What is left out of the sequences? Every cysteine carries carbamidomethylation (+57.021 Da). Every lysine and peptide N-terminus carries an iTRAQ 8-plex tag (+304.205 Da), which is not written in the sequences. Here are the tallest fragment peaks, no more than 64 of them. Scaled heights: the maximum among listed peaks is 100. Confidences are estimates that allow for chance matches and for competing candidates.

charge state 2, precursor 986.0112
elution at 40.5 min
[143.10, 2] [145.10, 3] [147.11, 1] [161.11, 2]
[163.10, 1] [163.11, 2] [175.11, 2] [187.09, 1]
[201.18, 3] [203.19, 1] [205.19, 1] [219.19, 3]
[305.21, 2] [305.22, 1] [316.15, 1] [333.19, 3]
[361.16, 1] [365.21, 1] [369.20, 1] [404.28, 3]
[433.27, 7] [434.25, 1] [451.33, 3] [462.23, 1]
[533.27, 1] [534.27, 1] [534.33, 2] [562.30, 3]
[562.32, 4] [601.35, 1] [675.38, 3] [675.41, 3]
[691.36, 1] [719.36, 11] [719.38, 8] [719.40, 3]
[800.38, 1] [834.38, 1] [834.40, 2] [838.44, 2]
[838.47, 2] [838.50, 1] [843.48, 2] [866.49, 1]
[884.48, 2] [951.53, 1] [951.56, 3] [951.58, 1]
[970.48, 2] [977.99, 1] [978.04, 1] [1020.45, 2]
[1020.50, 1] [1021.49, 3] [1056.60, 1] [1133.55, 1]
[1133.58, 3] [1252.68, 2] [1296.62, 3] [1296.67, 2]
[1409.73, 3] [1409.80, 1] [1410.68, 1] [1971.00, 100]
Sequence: QELYLWDSVAESAR
Confidence: confident, 99%
Mass error: +1.3 ppm; Cleavages seen: 10 of 13; Observed mass: 1970.008 Da; Order taken from the database: S8-V9, S12-R14
Fragment annotation:
y7+: 719.38
b1+: 433.27
b2+: 562.32
y3+: 333.19
y11+: 1296.62
b5+: 951.56
b3+: 675.41
y12+: 1409.73
b4+: 838.47
b7+: 1252.68
y8+: 834.40
a2+: 534.33
y9+: 1020.50
y5+: 533.27
whole tag: 305.22
y10+: 1133.55
y4+: 462.23

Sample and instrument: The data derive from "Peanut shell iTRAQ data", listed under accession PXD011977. Sample species: Arachis hypogaea. Conditions of this sample: run type: fraction series; material: shell; extract: high-pH reversed-phase peptide fraction; itraq channels: mixed treatment conditions. Protein cleavage by trypsin. Acquisition was done on TripleTOF 5600.